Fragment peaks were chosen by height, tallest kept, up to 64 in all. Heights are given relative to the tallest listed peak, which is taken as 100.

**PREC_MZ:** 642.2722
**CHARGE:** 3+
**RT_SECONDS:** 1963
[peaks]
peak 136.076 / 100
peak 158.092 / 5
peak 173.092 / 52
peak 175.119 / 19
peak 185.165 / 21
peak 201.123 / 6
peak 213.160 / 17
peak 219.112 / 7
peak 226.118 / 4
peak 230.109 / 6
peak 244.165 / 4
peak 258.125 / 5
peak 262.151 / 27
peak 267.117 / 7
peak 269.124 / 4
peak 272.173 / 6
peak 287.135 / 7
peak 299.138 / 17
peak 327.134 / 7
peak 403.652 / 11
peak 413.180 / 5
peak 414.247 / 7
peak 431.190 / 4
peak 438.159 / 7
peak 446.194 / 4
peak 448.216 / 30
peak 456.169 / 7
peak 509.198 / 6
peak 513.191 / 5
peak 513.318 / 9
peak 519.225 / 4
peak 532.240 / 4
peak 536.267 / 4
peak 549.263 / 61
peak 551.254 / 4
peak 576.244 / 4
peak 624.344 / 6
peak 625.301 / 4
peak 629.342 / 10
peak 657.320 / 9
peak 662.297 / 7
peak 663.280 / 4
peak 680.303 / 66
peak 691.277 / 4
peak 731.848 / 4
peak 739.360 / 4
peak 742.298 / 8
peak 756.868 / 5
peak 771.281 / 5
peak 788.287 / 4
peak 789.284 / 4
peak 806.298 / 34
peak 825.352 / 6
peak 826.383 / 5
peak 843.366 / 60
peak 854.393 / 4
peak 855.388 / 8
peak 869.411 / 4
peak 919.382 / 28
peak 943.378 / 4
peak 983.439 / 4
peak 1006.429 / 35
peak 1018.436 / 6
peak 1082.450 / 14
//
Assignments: 175.119 (y1 +R) | 262.151 (y2 +S) | 448.216 (y4 +GE) | 549.263 (y5 +T) | 680.303 (y6 +M) | 843.366 (y7 +Y) | 1006.429 (y8 +Y) | 576.244 (b5) | 691.277 (b6 +D) | 806.298 (b7 +D) | 403.652 (b7++) | 919.382 (b8 +I) | 1082.450 (b9 +Y) | 158.092 (y1-NH3) | 431.190 (y4-NH3) | 532.240 (y5-NH3) | 662.297 (y6-H2O) | 663.280 (y6-NH3) | 413.180 (y7-H2O++) | 551.254 (y9-H2O++) | 258.125 (b2-H2O) | 742.298 (b7-CH4SO) | 788.287 (b7-H2O) | 855.388 (b8-CH4SO) | 299.138 (int YY-CO) | 327.134 (int YY) | 136.076 (imm(Y))
Top hit: M(+15.99)KDGQDDIYYMTGESR
How sure: 0.99
Alternative assignments: n/a
Modified residues: oxidation on M1
Elemental formula: C79H121N21O31S2
Calculated mass: 1923.7979 Da
Explained intensity: 67%
Taxon: Frankia alni
Residues the ladder does not order: M1-Q5, G13-E14
Probable second peptide in the scan: VLEGPDGADGSGGGP/2 at m/z 642.79, with 173.092 (y2) | 213.160 (b2) | 287.135 (y4) | 739.360 (b8) | 854.393 (b9) | 943.378 (y12)

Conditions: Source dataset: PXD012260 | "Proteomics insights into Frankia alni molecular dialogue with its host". The material is from Frankia alni ACN14a. Sample conditions: strain: ACN14a. Proteolysis: trypsin. Acquisition instrument: Q Exactive.